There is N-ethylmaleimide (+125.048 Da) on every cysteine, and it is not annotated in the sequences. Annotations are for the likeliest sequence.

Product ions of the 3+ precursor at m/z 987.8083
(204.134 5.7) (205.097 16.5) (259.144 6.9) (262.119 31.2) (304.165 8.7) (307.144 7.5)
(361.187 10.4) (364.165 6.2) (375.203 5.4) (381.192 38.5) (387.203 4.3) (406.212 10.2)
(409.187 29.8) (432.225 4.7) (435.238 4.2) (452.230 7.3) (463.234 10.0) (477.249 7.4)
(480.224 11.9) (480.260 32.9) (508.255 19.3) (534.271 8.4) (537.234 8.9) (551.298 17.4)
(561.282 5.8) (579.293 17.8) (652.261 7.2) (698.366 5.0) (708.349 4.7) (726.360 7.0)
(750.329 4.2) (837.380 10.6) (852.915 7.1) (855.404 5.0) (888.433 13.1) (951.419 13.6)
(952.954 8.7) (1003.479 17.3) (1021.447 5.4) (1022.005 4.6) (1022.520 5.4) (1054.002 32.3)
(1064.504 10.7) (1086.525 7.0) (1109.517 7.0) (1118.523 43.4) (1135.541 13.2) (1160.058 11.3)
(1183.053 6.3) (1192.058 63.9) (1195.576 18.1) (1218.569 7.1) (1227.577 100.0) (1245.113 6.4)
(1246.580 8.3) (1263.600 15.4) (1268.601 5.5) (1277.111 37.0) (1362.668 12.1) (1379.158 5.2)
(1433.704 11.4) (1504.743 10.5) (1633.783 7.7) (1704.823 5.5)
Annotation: y2 204.134, b2 205.097, b3 262.119, int GFV 304.165, int GFVA 375.203, a4 381.192, b4 409.187, a5 480.260, b5 508.255, y5 537.234, a6 551.298, b6-H2O 561.282, b6 579.293, y6 652.261, a7 698.366, b7-H2O 708.349, b7 726.360, y8 837.380, y17^2+ 852.915, b8 855.404, y18^2+ 888.433, y9 951.419, y19^2+ 952.954, y20^2+ 1003.479, y21-CH4SO^2+ 1022.005, y21^2+ 1054.002, y10 1064.504, y22-CH4SO^2+ 1086.525, y22-H2O^2+ 1109.517, y22^2+ 1118.523, y11 1135.541, y23-CH4SO^2+ 1160.058, y23-H2O^2+ 1183.053, y23^2+ 1192.058, y24-CH4SO^2+ 1195.576, y24-H2O^2+ 1218.569, y24^2+ 1227.577, y25-CH4SO^2+ 1245.113, y12-NH3 1246.580, y12 1263.600, y25-NH3^2+ 1268.601, y25^2+ 1277.111, y13 1362.668, y27^2+ 1379.158, y14 1433.704, y15 1504.743, y16 1633.783, y17 1704.823
Ranking:
- GFGFVAFETTEAAEAAVQALNGKDM(ox)GEGK, secure
Modified residues: oxidation on M25
Formula: C129H197N33O45S
Intensity explained: 87%
Backbone bonds with an ion: 23 of 28
Source protein: Polyadenylate-binding protein (pAbp, P21187)
Position in protein: 224-252
Taxon: Drosophila melanogaster

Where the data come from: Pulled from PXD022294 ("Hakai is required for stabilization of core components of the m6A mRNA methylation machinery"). The sample is from Drosophila melanogaster. Recorded for this sample: strain: S2R+; material: cells; silac mix: Hakai knockdown (heavy) vs lacZ control knockdown (light), forward. Proteins were digested with trypsin. Fragmentation: HCD; instrument: Q Exactive Plus.